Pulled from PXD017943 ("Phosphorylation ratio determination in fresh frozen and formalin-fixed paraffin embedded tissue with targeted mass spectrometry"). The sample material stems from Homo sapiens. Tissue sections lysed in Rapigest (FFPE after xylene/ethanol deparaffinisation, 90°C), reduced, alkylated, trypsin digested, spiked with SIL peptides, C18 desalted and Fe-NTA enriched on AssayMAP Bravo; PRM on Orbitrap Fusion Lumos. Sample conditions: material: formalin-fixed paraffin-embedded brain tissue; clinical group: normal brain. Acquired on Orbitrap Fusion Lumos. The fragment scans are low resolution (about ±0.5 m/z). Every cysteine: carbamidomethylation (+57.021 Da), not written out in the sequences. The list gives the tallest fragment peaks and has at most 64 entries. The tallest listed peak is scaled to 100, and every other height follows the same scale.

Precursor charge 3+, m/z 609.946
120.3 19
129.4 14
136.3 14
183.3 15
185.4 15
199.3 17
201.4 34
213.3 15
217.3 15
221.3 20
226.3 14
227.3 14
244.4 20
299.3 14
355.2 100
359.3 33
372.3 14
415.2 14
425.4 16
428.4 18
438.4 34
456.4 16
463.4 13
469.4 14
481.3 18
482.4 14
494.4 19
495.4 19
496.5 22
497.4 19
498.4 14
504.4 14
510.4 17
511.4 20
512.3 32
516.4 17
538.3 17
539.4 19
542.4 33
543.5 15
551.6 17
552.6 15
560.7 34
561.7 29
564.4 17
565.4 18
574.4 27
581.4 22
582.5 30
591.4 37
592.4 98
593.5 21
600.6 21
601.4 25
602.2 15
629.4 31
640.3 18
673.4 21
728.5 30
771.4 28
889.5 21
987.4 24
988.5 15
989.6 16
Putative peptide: SGLEELVLSEMNS(+79.97)PSR
Probability correct: 0.90
Other candidates: SGLEELVLSEMNSPS(+79.97)R, 0.10
Monoisotopic mass: 1826.8121 Da; Intensity explained: 25%; Backbone bonds with an ion: 7 of 15; Protein match: GRIP1-associated protein 1 (GRIPAP1, Q4V328); Measured neutral mass: 1826.816 Da
Fragment ions for the leading candidate: 359.3 -> y3+, 428.4 -> y4-H3PO4+, 494.4 -> y8++, 516.4 -> b5+, 591.4 -> y10-H2O++, 600.6 -> y10++, 601.4 -> a6+, 629.4 -> b6+, 640.3 -> y5+, 673.4 -> y6-H3PO4+, 728.5 -> b7+, 771.4 -> y6+, 889.5 -> y8-H3PO4+, 987.4 -> y8+, 988.5 -> y8+ iso1